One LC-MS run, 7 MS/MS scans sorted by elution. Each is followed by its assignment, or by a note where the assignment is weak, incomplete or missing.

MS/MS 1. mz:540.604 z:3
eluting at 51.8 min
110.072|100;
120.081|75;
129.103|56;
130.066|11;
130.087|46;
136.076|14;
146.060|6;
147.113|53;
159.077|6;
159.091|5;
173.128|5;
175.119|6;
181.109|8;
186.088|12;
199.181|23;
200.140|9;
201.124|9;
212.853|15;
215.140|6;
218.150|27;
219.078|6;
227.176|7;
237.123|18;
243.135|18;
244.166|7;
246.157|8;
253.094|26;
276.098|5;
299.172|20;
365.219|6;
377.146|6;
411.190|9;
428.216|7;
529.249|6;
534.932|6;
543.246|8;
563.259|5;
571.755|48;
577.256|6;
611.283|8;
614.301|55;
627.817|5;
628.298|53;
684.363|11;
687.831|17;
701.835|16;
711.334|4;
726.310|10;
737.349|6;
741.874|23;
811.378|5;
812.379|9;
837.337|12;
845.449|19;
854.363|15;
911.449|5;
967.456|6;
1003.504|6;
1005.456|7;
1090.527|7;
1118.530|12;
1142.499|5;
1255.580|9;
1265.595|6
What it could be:
- HDLNFH[Carbamidomethyl]TYGLFAK, 0.70
- something else, 0.30
Measured neutral mass: 1618.790 Da
What each peak is:
110.072|100 [imm(H)];
120.081|75 [imm(F)];
129.103|56 [y1-18];
130.066|11 [?];
130.087|46 [y1-17];
136.076|14 [imm(Y)];
146.060|6 [?];
147.113|53 [y1];
159.077|6 [?];
159.091|5 [?];
173.128|5 [?];
175.119|6 [?];
181.109|8 [?];
186.088|12 [?];
199.181|23 [?];
200.140|9 [y2-18];
201.124|9 [y2-17];
212.853|15 [?];
215.140|6 [?];
218.150|27 [y2];
219.078|6 [?];
227.176|7 [?];
237.123|18 [?];
243.135|18 [?];
244.166|7 [?];
246.157|8 [?];
253.094|26 [b2];
276.098|5 [?];
299.172|20 [?];
365.219|6 [y3];
377.146|6 [?];
411.190|9 [b6^2];
428.216|7 [?];
529.249|6 [?];
534.932|6 [parent-17^3];
543.246|8 [b8^2];
563.259|5 [?];
571.755|48 [b9^2];
577.256|6 [?];
611.283|8 [?];
614.301|55 [?];
627.817|5 [y10^2];
628.298|53 [b10^2];
684.363|11 [y11^2];
687.831|17 [?];
701.835|16 [b11^2];
711.334|4 [?];
726.310|10 [?];
737.349|6 [b12^2];
741.874|23 [y12^2];
811.378|5 [?];
812.379|9 [?];
837.337|12 [?];
845.449|19 [?];
854.363|15 [?];
911.449|5 [?];
967.456|6 [?];
1003.504|6 [?];
1005.456|7 [?];
1090.527|7 [?];
1118.530|12 [?];
1142.499|5 [b9];
1255.580|9 [b10];
1265.595|6 [?]

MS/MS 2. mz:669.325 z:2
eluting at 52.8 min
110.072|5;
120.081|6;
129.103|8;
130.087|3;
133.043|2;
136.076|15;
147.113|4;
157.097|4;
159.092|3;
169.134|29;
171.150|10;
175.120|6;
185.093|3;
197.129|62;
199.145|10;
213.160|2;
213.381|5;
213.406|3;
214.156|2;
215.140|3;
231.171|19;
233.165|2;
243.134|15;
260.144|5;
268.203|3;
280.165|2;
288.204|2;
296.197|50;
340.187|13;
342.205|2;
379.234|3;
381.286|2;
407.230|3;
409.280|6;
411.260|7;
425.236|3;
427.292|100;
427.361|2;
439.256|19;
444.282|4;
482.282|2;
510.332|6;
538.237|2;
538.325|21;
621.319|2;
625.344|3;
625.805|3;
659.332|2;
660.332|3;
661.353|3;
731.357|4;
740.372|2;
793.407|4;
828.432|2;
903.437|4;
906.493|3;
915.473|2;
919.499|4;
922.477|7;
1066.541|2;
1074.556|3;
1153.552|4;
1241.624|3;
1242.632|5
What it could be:
- SPSC[Carbamidomethyl]LDSFPSLK, 0.90
Modified residues: carbamidomethylation on C4
Cleavages seen: 7 of 11
Measured neutral mass: 1336.635 Da
What each peak is:
110.072|5 [?];
120.081|6 [imm(F)];
129.103|8 [y1-18];
130.087|3 [y1-17];
133.043|2 [imm(C(cam))];
136.076|15 [?];
147.113|4 [y1];
157.097|4 [a2];
159.092|3 [?];
169.134|29 [?];
171.150|10 [?];
175.120|6 [?];
185.093|3 [b2];
197.129|62 [?];
199.145|10 [?];
213.160|2 [?];
213.381|5 [?];
213.406|3 [?];
214.156|2 [?];
215.140|3 [?];
231.171|19 [?];
233.165|2 [?];
243.134|15 [?];
260.144|5 [?];
268.203|3 [?];
280.165|2 [?];
288.204|2 [?];
296.197|50 [?];
340.187|13 [?];
342.205|2 [?];
379.234|3 [?];
381.286|2 [?];
407.230|3 [?];
409.280|6 [?];
411.260|7 [?];
425.236|3 [?];
427.292|100 [?];
427.361|2 [?];
439.256|19 [?];
444.282|4 [y4];
482.282|2 [?];
510.332|6 [?];
538.237|2 [?];
538.325|21 [?];
621.319|2 [?];
625.344|3 [?];
625.805|3 [y11^2];
659.332|2 [?];
660.332|3 [?];
661.353|3 [y6-17];
731.357|4 [?];
740.372|2 [?];
793.407|4 [y7];
828.432|2 [?];
903.437|4 [?];
906.493|3 [y8];
915.473|2 [?];
919.499|4 [?];
922.477|7 [?];
1066.541|2 [y9];
1074.556|3 [?];
1153.552|4 [y10];
1241.624|3 [?];
1242.632|5 [?]

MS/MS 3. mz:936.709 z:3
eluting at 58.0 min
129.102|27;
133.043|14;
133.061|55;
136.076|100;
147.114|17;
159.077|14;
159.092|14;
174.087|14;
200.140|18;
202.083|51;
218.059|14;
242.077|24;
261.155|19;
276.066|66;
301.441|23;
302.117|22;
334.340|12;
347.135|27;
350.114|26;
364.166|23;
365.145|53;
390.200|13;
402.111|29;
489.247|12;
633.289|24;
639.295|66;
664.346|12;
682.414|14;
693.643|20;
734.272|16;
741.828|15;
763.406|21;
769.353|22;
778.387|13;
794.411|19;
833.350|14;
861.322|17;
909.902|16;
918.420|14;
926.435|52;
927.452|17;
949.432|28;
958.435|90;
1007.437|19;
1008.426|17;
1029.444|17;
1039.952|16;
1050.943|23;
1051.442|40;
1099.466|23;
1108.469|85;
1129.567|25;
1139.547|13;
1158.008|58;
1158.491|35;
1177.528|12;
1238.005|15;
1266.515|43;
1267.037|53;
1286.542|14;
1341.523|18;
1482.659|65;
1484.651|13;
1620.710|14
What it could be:
- DC[Carbamidomethyl]GC[Carbamidomethyl]VDSSGSYHPVDESWYLEGC[Carbamidomethyl]K as its M+1 isotope, 0.90
Modified residues: carbamidomethylation on C2, carbamidomethylation on C4 and carbamidomethylation on C23
Cleavages seen: 11 of 23
Measured neutral mass: 2807.105 Da (M+1 peak)
What each peak is:
129.102|27 [y1-18];
133.043|14 [imm(C(cam))];
133.061|55 [?];
136.076|100 [imm(Y)];
147.114|17 [y1];
159.077|14 [?];
159.092|14 [imm(W)];
174.087|14 [?];
200.140|18 [?];
202.083|51 [?];
218.059|14 [?];
242.077|24 [?];
261.155|19 [?];
276.066|66 [b2];
301.441|23 [?];
302.117|22 [?];
334.340|12 [?];
347.135|27 [y3-17];
350.114|26 [?];
364.166|23 [y3];
365.145|53 [?];
390.200|13 [?];
402.111|29 [?];
489.247|12 [?];
633.289|24 [?];
639.295|66 [?];
664.346|12 [?];
682.414|14 [?];
693.643|20 [?];
734.272|16 [?];
741.828|15 [y12^2];
763.406|21 [?];
769.353|22 [y6];
778.387|13 [?];
794.411|19 [?];
833.350|14 [?];
861.322|17 [?];
909.902|16 [?];
918.420|14 [?];
926.435|52 [?];
927.452|17 [?];
949.432|28 [?];
958.435|90 [?];
1007.437|19 [y17^2];
1008.426|17 [?];
1029.444|17 [?];
1039.952|16 [?];
1050.943|23 [y18^2];
1051.442|40 [y18^2 13C];
1099.466|23 [y19-18^2];
1108.469|85 [y19^2];
1129.567|25 [?];
1139.547|13 [?];
1158.008|58 [y20^2];
1158.491|35 [?];
1177.528|12 [?];
1238.005|15 [y21^2];
1266.515|43 [y22^2];
1267.037|53 [?];
1286.542|14 [y10];
1341.523|18 [?];
1482.659|65 [y12];
1484.651|13 [?];
1620.710|14 [?]

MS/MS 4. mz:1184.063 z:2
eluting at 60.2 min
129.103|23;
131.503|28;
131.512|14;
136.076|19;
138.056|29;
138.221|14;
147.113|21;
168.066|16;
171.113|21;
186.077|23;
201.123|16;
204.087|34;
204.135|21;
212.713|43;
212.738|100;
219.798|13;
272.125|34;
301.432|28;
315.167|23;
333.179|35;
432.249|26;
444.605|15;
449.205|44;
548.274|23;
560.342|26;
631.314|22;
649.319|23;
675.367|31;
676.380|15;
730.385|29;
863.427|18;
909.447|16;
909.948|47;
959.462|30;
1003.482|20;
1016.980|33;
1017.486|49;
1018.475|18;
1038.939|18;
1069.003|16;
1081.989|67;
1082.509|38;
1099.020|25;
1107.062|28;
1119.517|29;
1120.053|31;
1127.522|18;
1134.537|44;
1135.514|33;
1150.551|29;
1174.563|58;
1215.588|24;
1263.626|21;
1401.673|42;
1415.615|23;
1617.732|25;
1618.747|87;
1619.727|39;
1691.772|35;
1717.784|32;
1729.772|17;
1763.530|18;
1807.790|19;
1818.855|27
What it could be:
- GLYDVTVGC[Carbamidomethyl]HLSC[Carbamidomethyl]LDDKVEGK as its M+2 isotope, 0.99
Modified residues: carbamidomethylation on C9 and carbamidomethylation on C13
Cleavages seen: 13 of 20
Measured neutral mass: 2366.111 Da (M+2 peak)
What each peak is:
129.103|23 [y1-18];
131.503|28 [?];
131.512|14 [?];
136.076|19 [imm(Y)];
138.056|29 [?];
138.221|14 [?];
147.113|21 [y1];
168.066|16 [?];
171.113|21 [b2];
186.077|23 [?];
201.123|16 [?];
204.087|34 [?];
204.135|21 [y2];
212.713|43 [?];
212.738|100 [?];
219.798|13 [?];
272.125|34 [?];
301.432|28 [?];
315.167|23 [y3-18];
333.179|35 [y3];
432.249|26 [y4];
444.605|15 [?];
449.205|44 [b4];
548.274|23 [b5];
560.342|26 [y5];
631.314|22 [b6-18];
649.319|23 [b6];
675.367|31 [y6];
676.380|15 [?];
730.385|29 [b7-18];
863.427|18 [?];
909.447|16 [y16^2];
909.948|47 [y16^2 13C];
959.462|30 [?];
1003.482|20 [?];
1016.980|33 [b18^2];
1017.486|49 [b18^2 13C];
1018.475|18 [?];
1038.939|18 [?];
1069.003|16 [?];
1081.989|67 [?];
1082.509|38 [?];
1099.020|25 [?];
1107.062|28 [?];
1119.517|29 [?];
1120.053|31 [?];
1127.522|18 [?];
1134.537|44 [?];
1135.514|33 [?];
1150.551|29 [y10];
1174.563|58 [parent-17^2];
1215.588|24 [b11];
1263.626|21 [y11];
1401.673|42 [?];
1415.615|23 [?];
1617.732|25 [y14];
1618.747|87 [y14 13C];
1619.727|39 [?];
1691.772|35 [?];
1717.784|32 [?];
1729.772|17 [?];
1763.530|18 [?];
1807.790|19 [?];
1818.855|27 [?]

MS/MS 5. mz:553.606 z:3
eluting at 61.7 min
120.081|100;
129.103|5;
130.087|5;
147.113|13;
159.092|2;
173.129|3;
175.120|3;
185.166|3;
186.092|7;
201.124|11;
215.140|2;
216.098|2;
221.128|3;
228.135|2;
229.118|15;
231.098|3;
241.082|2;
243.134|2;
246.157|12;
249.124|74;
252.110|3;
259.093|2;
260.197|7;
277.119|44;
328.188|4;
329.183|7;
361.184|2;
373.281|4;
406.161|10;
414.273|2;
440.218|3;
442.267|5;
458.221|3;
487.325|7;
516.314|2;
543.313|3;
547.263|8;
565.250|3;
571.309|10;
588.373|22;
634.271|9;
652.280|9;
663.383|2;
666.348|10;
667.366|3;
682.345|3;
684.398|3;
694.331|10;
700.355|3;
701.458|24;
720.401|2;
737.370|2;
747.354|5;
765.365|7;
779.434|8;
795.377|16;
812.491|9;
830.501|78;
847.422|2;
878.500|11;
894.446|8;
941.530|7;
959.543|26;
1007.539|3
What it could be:
- GH[Carbamidomethyl]GAGGASIVTFWDAR, 0.45
- [Carbamidomethyl]-GHGAGGASIVTFWDAR, 0.25
- something else, 0.30
Measured neutral mass: 1657.796 Da
What each peak is, assuming the first:
120.081|100 [imm(F)];
129.103|5 [?];
130.087|5 [?];
147.113|13 [?];
159.092|2 [imm(W)];
173.129|3 [?];
175.120|3 [y1];
185.166|3 [?];
186.092|7 [?];
201.124|11 [?];
215.140|2 [?];
216.098|2 [int(GAS)];
221.128|3 [?];
228.135|2 [?];
229.118|15 [?];
231.098|3 [?];
241.082|2 [?];
243.134|2 [?];
246.157|12 [y2];
249.124|74 [?];
252.110|3 [b2];
259.093|2 [?];
260.197|7 [?];
277.119|44 [?];
328.188|4 [?];
329.183|7 [int(GASI)];
361.184|2 [y3];
373.281|4 [?];
406.161|10 [?];
414.273|2 [?];
440.218|3 [?];
442.267|5 [?];
458.221|3 [?];
487.325|7 [?];
516.314|2 [?];
543.313|3 [?];
547.263|8 [y4];
565.250|3 [b7];
571.309|10 [?];
588.373|22 [?];
634.271|9 [b8-18];
652.280|9 [b8];
663.383|2 [?];
666.348|10 [?];
667.366|3 [?];
682.345|3 [?];
684.398|3 [?];
694.331|10 [y5];
700.355|3 [?];
701.458|24 [?];
720.401|2 [?];
737.370|2 [a9];
747.354|5 [b9-18];
765.365|7 [b9];
779.434|8 [?];
795.377|16 [y6];
812.491|9 [?];
830.501|78 [?];
847.422|2 [?];
878.500|11 [?];
894.446|8 [y7];
941.530|7 [?];
959.543|26 [?];
1007.539|3 [y8]

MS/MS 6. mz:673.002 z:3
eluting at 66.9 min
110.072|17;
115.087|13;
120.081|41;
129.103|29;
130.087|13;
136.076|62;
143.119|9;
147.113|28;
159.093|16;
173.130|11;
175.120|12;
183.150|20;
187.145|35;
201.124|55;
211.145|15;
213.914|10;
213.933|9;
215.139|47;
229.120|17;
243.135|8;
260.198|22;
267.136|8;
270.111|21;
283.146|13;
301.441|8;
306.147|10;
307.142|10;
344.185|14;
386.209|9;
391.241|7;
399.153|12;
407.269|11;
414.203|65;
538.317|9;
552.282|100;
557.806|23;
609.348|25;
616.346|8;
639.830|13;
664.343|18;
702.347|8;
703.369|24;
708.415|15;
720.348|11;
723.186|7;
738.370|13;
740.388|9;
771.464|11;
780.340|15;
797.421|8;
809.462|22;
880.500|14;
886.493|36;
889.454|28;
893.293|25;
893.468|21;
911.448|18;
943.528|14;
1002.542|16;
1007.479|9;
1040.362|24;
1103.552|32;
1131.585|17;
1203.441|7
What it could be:
- VPHMATTPGDEATVAFMLK as its M+1 isotope, 0.99
Modified residues: none
Cleavages seen: 10 of 18
Measured neutral mass: 2015.984 Da (M+1 peak)
What each peak is:
110.072|17 [imm(H)];
115.087|13 [?];
120.081|41 [imm(F)];
129.103|29 [y1-18];
130.087|13 [y1-17];
136.076|62 [?];
143.119|9 [?];
147.113|28 [y1];
159.093|16 [?];
173.130|11 [?];
175.120|12 [?];
183.150|20 [?];
187.145|35 [?];
201.124|55 [?];
211.145|15 [?];
213.914|10 [?];
213.933|9 [?];
215.139|47 [?];
229.120|17 [?];
243.135|8 [?];
260.198|22 [y2];
267.136|8 [?];
270.111|21 [?];
283.146|13 [?];
301.441|8 [?];
306.147|10 [?];
307.142|10 [?];
344.185|14 [?];
386.209|9 [?];
391.241|7 [y3];
399.153|12 [?];
407.269|11 [?];
414.203|65 [?];
538.317|9 [y4];
552.282|100 [?];
557.806|23 [?];
609.348|25 [y5];
616.346|8 [?];
639.830|13 [y12^2];
664.343|18 [?];
702.347|8 [?];
703.369|24 [?];
708.415|15 [y6];
720.348|11 [b7-18];
723.186|7 [?];
738.370|13 [b7];
740.388|9 [?];
771.464|11 [?];
780.340|15 [?];
797.421|8 [?];
809.462|22 [y7];
880.500|14 [y8];
886.493|36 [?];
889.454|28 [?];
893.293|25 [?];
893.468|21 [?];
911.448|18 [?];
943.528|14 [?];
1002.542|16 [?];
1007.479|9 [b10];
1040.362|24 [?];
1103.552|32 [?];
1131.585|17 [?];
1203.441|7 [?]

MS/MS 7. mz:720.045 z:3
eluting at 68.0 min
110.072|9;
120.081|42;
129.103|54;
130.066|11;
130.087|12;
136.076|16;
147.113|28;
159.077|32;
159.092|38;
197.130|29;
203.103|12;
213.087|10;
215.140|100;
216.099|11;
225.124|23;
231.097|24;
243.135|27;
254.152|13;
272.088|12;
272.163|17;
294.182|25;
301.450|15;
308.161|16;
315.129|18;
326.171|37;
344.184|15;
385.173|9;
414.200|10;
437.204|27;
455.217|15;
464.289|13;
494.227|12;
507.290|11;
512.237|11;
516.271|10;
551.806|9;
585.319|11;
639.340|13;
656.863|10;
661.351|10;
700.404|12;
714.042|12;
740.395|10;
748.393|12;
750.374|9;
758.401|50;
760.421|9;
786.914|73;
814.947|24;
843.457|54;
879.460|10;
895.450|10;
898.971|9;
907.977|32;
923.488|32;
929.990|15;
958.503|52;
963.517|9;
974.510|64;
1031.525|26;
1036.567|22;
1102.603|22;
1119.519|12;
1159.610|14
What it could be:
- ELTELGE[Carbamidomethyl]QVKPHFEGIFK, 0.60
- ELTE[Carbamidomethyl]LGEQVKPHFEGIFK, 0.05
- something else, 0.35
Measured neutral mass: 2157.113 Da
What each peak is, assuming the first:
110.072|9 [imm(H)];
120.081|42 [imm(F)];
129.103|54 [y1-18];
130.066|11 [?];
130.087|12 [y1-17];
136.076|16 [?];
147.113|28 [y1];
159.077|32 [?];
159.092|38 [?];
197.130|29 [?];
203.103|12 [int(TE-28)];
213.087|10 [int(TE-18)];
215.140|100 [a2];
216.099|11 [?];
225.124|23 [b2-18];
231.097|24 [int(TE)];
243.135|27 [b2];
254.152|13 [?];
272.088|12 [?];
272.163|17 [?];
294.182|25 [y2];
301.450|15 [?];
308.161|16 [?];
315.129|18 [int(E[Carbamidomethyl]Q)];
326.171|37 [b3-18];
344.184|15 [b3];
385.173|9 [?];
414.200|10 [int(E[Carbamidomethyl]QV)];
437.204|27 [?];
455.217|15 [b4-18];
464.289|13 [y4];
494.227|12 [?];
507.290|11 [?];
512.237|11 [?];
516.271|10 [?];
551.806|9 [y9^2];
585.319|11 [?];
639.340|13 [y16^3];
656.863|10 [y11-17^2];
661.351|10 [?];
700.404|12 [?];
714.042|12 [parent-18^3];
740.395|10 [y6];
748.393|12 [?];
750.374|9 [?];
758.401|50 [y12^2];
760.421|9 [?];
786.914|73 [y13^2];
814.947|24 [?];
843.457|54 [y14^2];
879.460|10 [?];
895.450|10 [?];
898.971|9 [y15-18^2];
907.977|32 [y15^2];
923.488|32 [?];
929.990|15 [?];
958.503|52 [y16^2];
963.517|9 [?];
974.510|64 [y8];
1031.525|26 [?];
1036.567|22 [?];
1102.603|22 [y9];
1119.519|12 [?];
1159.610|14 [?]

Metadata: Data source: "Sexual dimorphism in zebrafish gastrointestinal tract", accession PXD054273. The sample was prepared from Danio rerio. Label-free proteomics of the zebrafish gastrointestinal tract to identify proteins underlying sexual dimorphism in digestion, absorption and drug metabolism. The sample: material: gastrointestinal tract. Digest: trypsin. The mass spectrometer used was Q Exactive HF, with HCD as the fragmentation method.